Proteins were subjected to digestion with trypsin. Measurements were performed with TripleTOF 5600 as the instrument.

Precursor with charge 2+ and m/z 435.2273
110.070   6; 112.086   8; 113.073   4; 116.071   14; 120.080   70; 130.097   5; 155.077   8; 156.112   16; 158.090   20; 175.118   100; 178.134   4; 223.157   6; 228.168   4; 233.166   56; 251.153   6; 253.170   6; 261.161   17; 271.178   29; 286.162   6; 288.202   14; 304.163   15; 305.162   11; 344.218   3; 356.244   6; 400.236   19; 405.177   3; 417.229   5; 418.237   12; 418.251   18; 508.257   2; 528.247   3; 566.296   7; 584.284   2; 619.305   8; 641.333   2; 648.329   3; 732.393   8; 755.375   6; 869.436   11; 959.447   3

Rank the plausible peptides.
1. HLLSDER (near certain)

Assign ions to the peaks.
110.070: imm(H)
112.086: imm(R-NH3)
158.090: y1-NH3
175.118: y1
223.157: a2
251.153: b2
304.163: y2
566.296: b5
619.305: y5
732.393: y6